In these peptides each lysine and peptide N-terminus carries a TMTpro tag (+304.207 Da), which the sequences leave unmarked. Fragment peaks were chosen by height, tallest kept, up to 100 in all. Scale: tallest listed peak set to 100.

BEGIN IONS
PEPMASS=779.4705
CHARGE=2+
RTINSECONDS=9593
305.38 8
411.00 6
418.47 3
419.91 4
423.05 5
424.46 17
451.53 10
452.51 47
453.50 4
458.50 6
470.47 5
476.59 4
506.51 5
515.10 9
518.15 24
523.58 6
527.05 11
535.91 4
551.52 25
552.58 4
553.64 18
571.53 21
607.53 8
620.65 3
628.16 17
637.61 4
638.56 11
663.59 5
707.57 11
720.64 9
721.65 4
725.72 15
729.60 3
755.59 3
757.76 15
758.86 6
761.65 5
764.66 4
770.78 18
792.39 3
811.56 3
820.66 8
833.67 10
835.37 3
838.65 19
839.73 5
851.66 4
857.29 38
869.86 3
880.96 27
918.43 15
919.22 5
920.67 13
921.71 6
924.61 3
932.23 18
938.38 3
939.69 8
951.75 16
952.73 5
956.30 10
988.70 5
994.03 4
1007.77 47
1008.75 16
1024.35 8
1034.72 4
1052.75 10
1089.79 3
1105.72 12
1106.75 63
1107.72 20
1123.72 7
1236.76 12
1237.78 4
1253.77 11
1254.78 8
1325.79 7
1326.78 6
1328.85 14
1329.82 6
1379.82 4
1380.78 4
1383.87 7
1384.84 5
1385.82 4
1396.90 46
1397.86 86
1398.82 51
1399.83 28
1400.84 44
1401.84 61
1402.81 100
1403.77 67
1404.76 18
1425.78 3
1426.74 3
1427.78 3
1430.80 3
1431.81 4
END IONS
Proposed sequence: FVSSLLTALFR
P(correct): 99%
Elemental formula: C68[13C]7H121N15[15N]2O18
Theoretical neutral mass: 1556.9251 Da
Matched intensity: 34%
Bond coverage: 10 of 10
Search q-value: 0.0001
Source protein: Fanconi anemia group I protein (FANCI, Q9NVI1)
Neutral mass: 1556.926 Da
Order not shown by the fragments: none
Interpreted peaks: 506.51 is y4, 607.53 is y5, 720.64 is y6, 833.67 is y7, 920.67 is y8, 1007.77 is y9, 1106.75 is y10, 452.51 is b1, 551.52 is b2, 638.56 is b3, 725.72 is b4, 838.65 is b5, 951.75 is b6, 1052.75 is b7, 1123.72 is b8, 1236.76 is b9, 1383.87 is b10, 305.38 is y2-NH3, 418.47 is y3-NH3, 1089.79 is y10-NH3, 620.65 is b3-H2O, 707.57 is b4-H2O, 820.66 is b5-H2O, 1034.72 is b7-H2O, 1105.72 is b8-H2O, 424.46 is a1, 523.58 is a2, 770.78 is prec-H2O²⁺, 453.50 is b1 M+1, 552.58 is b2 M+1, 721.65 is y6 M+1, 839.73 is b5 M+1, 921.71 is y8 M+1, 952.73 is b6 M+1, 1008.75 is y9 M+1, 1107.72 is y10 M+1, 1237.78 is b9 M+1, 1384.84 is b10 M+1

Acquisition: The sample under study is from Homo sapiens. HEK293T cells were subjected to Torin1 treatment or withdrawal of single amino acids, and newly synthesized proteins were labelled with azidohomoalanine, enriched on streptavidin and quantified by TMTpro 16plex. Experimental condition: strain: HEK293T; material: cultured cells; extract: AHA-labelled newly synthesized proteins, streptavidin enrichment. Proteins were subjected to digestion with trypsin. Peptides were fragmented with CID and the spectra were recorded on Orbitrap Fusion Lumos. Expect fragment mass errors of up to 0.5 m/z.